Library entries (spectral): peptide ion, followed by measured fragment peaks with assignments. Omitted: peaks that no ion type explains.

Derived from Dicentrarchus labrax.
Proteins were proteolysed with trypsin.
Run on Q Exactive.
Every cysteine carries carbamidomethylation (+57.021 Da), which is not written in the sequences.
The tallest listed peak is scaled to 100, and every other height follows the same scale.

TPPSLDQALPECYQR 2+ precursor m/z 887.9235
Masse 171.113 Int. 66 [a2]
Masse 175.119 Int. 11 [y1]
Masse 185.092 Int. 10 [internal-PS]
Masse 199.108 Int. 22 [b2]
Masse 278.150 Int. 13 [b3-H2O]
Masse 383.194 Int. 8 [b4]
Masse 413.203 Int. 13 [internal-PSLD]
Masse 510.256 Int. 27 [internal-PPSLD]
Masse 626.274 Int. 16 [y4]
Masse 837.397 Int. 51 [y14^2]
Masse 852.366 Int. 100 [y6]
Masse 923.487 Int. 10 [b9]
Masse 965.452 Int. 25 [y7]
Masse 1036.489 Int. 32 [y8]
Masse 1147.522 Int. 12 [y9-NH3]
Masse 1164.545 Int. 31 [y9]
Masse 1279.577 Int. 31 [y10]
Masse 1479.692 Int. 13 [y12]
Masse 1576.741 Int. 47 [y13]
Certainty: 0.99

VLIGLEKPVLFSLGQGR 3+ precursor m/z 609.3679
Masse 143.118 Int. 8 [internal-IG-CO]
Masse 169.133 Int. 8 [internal-PV-CO]
Masse 171.113 Int. 14 [internal-IG]
Masse 173.128 Int. 9 [internal-SL-CO]
Masse 175.119 Int. 11 [y1]
Masse 185.165 Int. 66 [a2]
Masse 197.128 Int. 14 [internal-PV]
Masse 201.123 Int. 13 [internal-SL]
Masse 213.160 Int. 51 [b2]
Masse 215.139 Int. 10 [internal-LE-CO]
Masse 240.134 Int. 29 [internal-EK-H2O]
Masse 243.134 Int. 5 [internal-LE]
Masse 258.145 Int. 9 [internal-EK]
Masse 284.197 Int. 10 [internal-LIG]
Masse 300.155 Int. 8 [internal-GLE]
Masse 310.212 Int. 9 [internal-PVL]
Masse 413.239 Int. 6 [internal-IGLE]
Masse 417.220 Int. 44 [y4]
Masse 530.304 Int. 15 [y5]
Masse 601.355 Int. 6 [y11^2]
Masse 617.336 Int. 40 [y6]
Masse 750.930 Int. 9 [y14^2]
Masse 764.404 Int. 31 [y7]
Masse 807.468 Int. 8 [y15^2]
Masse 877.488 Int. 14 [y8]
Masse 976.556 Int. 7 [y9]
Masse 1055.598 Int. 5 [y10-H2O]
Masse 1056.588 Int. 5 [y10-NH3]
Masse 1073.609 Int. 100 [y10]
Masse 1201.701 Int. 5 [y11]
Certainty: 0.99

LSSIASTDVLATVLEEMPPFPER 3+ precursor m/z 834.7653
Masse 173.128 Int. 6 [a2]
Masse 175.119 Int. 8 [y1]
Masse 183.113 Int. 3 [b2-H2O]
Masse 201.123 Int. 7 [b2]
Masse 213.160 Int. 3 [internal-VL]
Masse 215.139 Int. 4 [internal-LE-CO]
Masse 243.134 Int. 11 [internal-LE]
Masse 259.092 Int. 5 [internal-EE]
Masse 270.145 Int. 10 [b3-H2O]
Masse 288.155 Int. 4 [b3]
Masse 342.181 Int. 6 [internal-PPF]
Masse 371.697 Int. 16 [y6^2]
Masse 372.176 Int. 6 [internal-LEE]
Masse 383.229 Int. 4 [b4-H2O]
Masse 384.188 Int. 3 [y3-NH3]
Masse 401.214 Int. 22 [y3]
Masse 472.277 Int. 3 [b5]
Masse 548.281 Int. 3 [y4]
Masse 645.335 Int. 17 [y5]
Masse 725.359 Int. 6 [y6-NH3]
Masse 742.387 Int. 100 [y6]
Masse 856.442 Int. 5 [b9-H2O]
Masse 873.428 Int. 17 [y7]
Masse 1002.470 Int. 13 [y8]
Masse 1040.559 Int. 3 [b11-H2O]
Masse 1131.513 Int. 17 [y9]
Masse 1141.609 Int. 8 [b12-H2O]
Masse 1240.679 Int. 3 [b13-H2O]
Masse 1244.599 Int. 16 [y10]
Certainty: 0.99

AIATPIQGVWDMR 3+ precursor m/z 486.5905
Masse 101.071 Int. 17 [Imm-Q]
Masse 104.053 Int. 9 [Imm-M]
Masse 157.134 Int. 74 [a2]
Masse 158.093 Int. 7 [y1-NH3]
Masse 159.092 Int. 28 [Imm-W]
Masse 175.119 Int. 24 [y1]
Masse 183.149 Int. 48 [internal-PI-CO]
Masse 185.129 Int. 32 [b2]
Masse 186.087 Int. 7 [internal-QG]
Masse 211.144 Int. 26 [internal-PI]
Masse 256.165 Int. 11 [b3]
Masse 295.623 Int. 8 [y4-NH3^2]
Masse 306.159 Int. 100 [y2]
Masse 339.203 Int. 26 [b4-H2O]
Masse 357.213 Int. 14 [b4]
Masse 421.187 Int. 15 [y3]
Masse 436.256 Int. 11 [b5-H2O]
Masse 454.266 Int. 13 [b5]
Masse 607.265 Int. 53 [y4]
Masse 763.355 Int. 61 [y6]
Masse 874.387 Int. 11 [y7-NH3]
Masse 891.413 Int. 23 [y7]
Masse 1101.545 Int. 8 [y9]
Certainty: 0.99

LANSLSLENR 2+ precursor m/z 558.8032
Masse 84.045 Int. 5 [Imm-E-H2O]
Masse 86.097 Int. 100 [Imm-L/I]
Masse 87.056 Int. 11 [Imm-N]
Masse 102.055 Int. 7 [Imm-E]
Masse 157.133 Int. 40 [a2]
Masse 175.119 Int. 12 [y1]
Masse 185.128 Int. 37 [b2]
Masse 201.123 Int. 10 [internal-SL]
Masse 202.082 Int. 7 [internal-NS]
Masse 289.162 Int. 17 [y2]
Masse 297.155 Int. 6 [internal-NSL-H2O]
Masse 315.165 Int. 6 [internal-NSL]
Masse 368.192 Int. 7 [b4-H2O]
Masse 386.204 Int. 5 [b4]
Masse 418.204 Int. 10 [y3]
Masse 531.288 Int. 9 [y4]
Masse 618.320 Int. 55 [y5]
Masse 731.404 Int. 16 [y6]
Masse 818.436 Int. 17 [y7]
Masse 932.478 Int. 17 [y8]
Certainty: 0.99

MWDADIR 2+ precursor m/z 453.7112
Masse 86.097 Int. 100 [Imm-L/I]
Masse 88.040 Int. 4 [Imm-D]
Masse 104.053 Int. 46 [Imm-M]
Masse 158.092 Int. 5 [y1-NH3]
Masse 159.091 Int. 17 [Imm-W]
Masse 175.119 Int. 17 [y1]
Masse 288.203 Int. 76 [y2]
Masse 290.132 Int. 34 [a2]
Masse 318.127 Int. 6 [b2]
Masse 474.267 Int. 8 [y4]
Masse 589.294 Int. 27 [y5]
Masse 775.373 Int. 5 [y6]
Certainty: 0.99